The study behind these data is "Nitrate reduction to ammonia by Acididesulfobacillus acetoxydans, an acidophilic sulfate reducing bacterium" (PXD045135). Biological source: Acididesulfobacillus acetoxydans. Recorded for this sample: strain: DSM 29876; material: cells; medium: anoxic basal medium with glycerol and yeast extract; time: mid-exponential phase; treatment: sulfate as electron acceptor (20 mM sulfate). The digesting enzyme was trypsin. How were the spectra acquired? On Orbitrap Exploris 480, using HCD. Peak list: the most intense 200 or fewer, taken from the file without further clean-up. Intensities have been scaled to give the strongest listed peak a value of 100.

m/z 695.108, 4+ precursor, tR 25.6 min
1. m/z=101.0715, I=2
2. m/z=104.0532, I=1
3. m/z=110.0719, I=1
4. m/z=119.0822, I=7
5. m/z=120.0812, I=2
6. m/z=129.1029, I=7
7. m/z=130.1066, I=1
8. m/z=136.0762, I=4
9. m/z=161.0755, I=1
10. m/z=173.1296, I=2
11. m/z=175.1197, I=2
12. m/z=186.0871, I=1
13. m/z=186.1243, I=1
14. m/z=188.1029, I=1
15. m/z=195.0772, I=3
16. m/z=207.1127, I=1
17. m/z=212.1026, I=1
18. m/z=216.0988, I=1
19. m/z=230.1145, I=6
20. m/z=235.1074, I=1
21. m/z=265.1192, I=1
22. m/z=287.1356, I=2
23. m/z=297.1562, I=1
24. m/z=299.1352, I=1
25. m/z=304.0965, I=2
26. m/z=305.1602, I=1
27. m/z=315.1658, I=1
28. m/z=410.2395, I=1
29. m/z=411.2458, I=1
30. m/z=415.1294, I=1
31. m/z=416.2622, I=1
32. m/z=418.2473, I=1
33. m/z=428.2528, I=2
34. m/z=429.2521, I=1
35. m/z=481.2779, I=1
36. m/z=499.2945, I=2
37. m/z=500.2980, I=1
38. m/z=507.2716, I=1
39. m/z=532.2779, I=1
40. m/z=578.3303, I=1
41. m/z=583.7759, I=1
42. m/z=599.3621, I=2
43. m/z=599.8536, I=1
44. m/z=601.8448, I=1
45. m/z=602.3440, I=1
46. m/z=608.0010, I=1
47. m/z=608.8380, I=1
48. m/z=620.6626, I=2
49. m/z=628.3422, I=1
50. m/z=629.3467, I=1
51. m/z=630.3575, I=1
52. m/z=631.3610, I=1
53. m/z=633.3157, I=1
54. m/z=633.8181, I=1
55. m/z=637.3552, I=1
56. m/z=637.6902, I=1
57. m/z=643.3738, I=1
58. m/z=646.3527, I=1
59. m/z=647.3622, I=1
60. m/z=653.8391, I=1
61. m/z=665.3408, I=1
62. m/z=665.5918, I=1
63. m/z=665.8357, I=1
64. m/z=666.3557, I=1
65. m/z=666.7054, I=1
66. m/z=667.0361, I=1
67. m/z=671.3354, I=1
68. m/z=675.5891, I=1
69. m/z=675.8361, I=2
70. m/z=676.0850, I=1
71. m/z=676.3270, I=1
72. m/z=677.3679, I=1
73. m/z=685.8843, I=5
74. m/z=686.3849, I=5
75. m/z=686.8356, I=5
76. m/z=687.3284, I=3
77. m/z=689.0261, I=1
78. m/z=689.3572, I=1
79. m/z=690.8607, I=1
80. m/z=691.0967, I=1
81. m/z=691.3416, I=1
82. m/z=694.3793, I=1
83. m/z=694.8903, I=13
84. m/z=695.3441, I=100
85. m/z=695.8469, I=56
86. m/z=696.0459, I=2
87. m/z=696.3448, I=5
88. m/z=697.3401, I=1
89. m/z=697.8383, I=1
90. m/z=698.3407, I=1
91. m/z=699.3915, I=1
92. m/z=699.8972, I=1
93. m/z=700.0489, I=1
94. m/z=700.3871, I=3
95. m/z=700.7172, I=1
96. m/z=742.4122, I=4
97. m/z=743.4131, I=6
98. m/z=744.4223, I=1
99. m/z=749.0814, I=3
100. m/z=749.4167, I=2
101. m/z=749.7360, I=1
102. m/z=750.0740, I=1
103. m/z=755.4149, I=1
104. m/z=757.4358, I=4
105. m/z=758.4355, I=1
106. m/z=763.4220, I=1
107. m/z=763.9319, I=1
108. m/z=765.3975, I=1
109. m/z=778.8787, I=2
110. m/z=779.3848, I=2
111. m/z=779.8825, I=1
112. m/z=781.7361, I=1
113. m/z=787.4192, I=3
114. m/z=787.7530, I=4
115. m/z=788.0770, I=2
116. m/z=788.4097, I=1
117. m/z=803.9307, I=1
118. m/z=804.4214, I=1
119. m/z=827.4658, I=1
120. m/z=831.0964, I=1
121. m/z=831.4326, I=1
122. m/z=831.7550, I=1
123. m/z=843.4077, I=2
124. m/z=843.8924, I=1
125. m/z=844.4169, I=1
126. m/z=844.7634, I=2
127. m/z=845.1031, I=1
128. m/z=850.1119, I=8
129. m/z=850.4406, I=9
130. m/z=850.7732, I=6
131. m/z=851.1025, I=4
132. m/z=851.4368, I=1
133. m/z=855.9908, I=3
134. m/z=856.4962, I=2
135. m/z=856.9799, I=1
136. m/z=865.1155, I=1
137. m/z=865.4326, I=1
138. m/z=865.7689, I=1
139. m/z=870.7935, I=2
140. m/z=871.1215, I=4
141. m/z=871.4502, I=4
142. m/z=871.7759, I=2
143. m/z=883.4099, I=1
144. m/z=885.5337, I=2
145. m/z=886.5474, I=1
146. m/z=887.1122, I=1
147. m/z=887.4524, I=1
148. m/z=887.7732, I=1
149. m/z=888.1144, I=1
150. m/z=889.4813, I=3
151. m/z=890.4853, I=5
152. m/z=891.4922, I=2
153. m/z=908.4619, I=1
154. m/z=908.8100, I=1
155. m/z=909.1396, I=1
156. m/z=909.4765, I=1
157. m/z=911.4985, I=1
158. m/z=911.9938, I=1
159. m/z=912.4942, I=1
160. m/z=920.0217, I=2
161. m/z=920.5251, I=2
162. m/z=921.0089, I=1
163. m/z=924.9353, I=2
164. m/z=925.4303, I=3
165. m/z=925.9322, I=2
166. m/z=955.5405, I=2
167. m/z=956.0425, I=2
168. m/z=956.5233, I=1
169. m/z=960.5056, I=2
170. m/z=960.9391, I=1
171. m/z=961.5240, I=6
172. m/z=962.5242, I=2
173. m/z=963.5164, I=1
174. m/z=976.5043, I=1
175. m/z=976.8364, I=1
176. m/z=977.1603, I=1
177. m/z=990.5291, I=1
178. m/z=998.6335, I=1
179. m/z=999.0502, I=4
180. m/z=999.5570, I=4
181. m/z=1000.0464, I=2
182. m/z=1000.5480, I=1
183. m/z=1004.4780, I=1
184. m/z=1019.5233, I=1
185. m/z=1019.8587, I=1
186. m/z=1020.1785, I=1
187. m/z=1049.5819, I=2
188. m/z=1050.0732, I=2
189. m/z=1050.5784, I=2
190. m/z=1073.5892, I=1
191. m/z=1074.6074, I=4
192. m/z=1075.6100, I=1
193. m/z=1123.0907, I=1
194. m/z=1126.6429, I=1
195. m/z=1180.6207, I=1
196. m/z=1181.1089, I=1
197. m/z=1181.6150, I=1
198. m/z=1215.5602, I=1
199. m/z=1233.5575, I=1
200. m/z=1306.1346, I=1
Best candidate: TQGMDFTSAQGKQAEAQLKNNILQR
Certainty: high
Molecular formula: C116H193N37O40S; Calculated monoisotopic mass: 2776.3926 Da; Bonds covered: 18 of 24; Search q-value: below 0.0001; Precursor neutral mass: 2776.403 Da
Marked peaks: y1 (175.12), y3 (416.26), y6 (757.44), y7 (885.53), y8 (998.63), y10^2 (599.36), y12^2 (699.39), y13^2 (763.42), y14^2 (827.47), y15^2 (855.99), y16^2 (920.02), y17^2 (955.54), y17^3 (637.36), y18^2 (999.05), y18^3 (666.36), y19^2 (1049.58), y19^3 (700.05), y20^2 (1123.09), y20^3 (749.08), y21^2 (1180.62), y21^3 (787.42), y22^3 (831.10), y23^3 (850.11), b2 (230.11), b3 (287.14), y16-NH3^2 (911.50), y18-NH3^2 (990.53), b2-H2O (212.10), prec-NH3^4 (690.86), GMD internal (304.10), immonium Q (101.07), immonium M (104.05), immonium F (120.08), y17^3 M+1 (637.69), y12^2 M+1 (699.90), y19^3 M+1 (700.39), y19^3 M+2 (700.72), y20^3 M+1 (749.42), y6 M+1 (758.44), y21^3 M+1 (787.75), y22^3 M+1 (831.43), y23^3 M+1 (850.44), y23^3 M+2 (850.77), y23^3 M+3 (851.10), y15^2 M+1 (856.50), y16-NH3^2 M+1 (911.99), y16-NH3^2 M+2 (912.49), y16^2 M+1 (920.53), y17^2 M+1 (956.04), y18^2 M+1 (999.56)
Likely co-fragmented peptide: EGKLAFPEELVR/2 at m/z 694.39, with b3 (315.17), b4 (428.25), y6 (742.41), b7 (743.41), y7 (889.48)